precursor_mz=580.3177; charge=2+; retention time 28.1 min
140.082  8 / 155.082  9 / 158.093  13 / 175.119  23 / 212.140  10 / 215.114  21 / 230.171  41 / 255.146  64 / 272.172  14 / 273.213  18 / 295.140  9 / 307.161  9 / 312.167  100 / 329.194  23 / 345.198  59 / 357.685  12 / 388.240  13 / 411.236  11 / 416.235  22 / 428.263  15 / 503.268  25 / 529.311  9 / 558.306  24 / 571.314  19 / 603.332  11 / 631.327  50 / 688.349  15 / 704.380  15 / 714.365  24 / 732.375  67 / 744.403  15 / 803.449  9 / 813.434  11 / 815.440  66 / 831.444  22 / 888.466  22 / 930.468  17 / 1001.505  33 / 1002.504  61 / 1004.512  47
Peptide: [TMT6plex]-DASQTVGPR (prob. 99%)
Modified residues: a TMT 6/10/11-plex tag on the N-terminus
Theoretical neutral mass: 1158.6196 Da
Error: +1.1 ppm
Intensity explained: 73%
Backbone bonds with an ion: 8 of 8
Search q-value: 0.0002
Protein: Catalase (Cat, P17336)
Position in protein: 37-45
Neutral mass: 1158.621 Da
Residues the ladder does not order: none
Explained peaks: 312.167 y3-NH3, 732.375 b5, 815.440 y8, 255.146 y2-NH3, 345.198 b1, 631.327 b4, 230.171 tag ion, 503.268 b3, 714.365 b5-H2O, 175.119 y1, 329.194 y3, 888.466 b7, 831.444 b6, 416.235 b2, 571.314 parent-H2O^2, 704.380 a5, 744.403 y7, 428.263 y4, 272.172 y2, 388.240 a2, 158.093 y1-NH3, 411.236 y4-NH3, 603.332 a4, 813.434 b6-H2O, 803.449 a6, 529.311 y5, 155.082 internal GP

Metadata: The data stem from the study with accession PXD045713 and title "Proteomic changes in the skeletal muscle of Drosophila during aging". Taxon: Drosophila melanogaster. Recorded for this sample: run type: fraction series; strain: w1118; material: thorax (skeletal muscle), male; mixed conditions: age 1 week and 8 weeks; fraction: 1. The protease used was trypsin. Data were collected with HCD fragmentation on Orbitrap Fusion.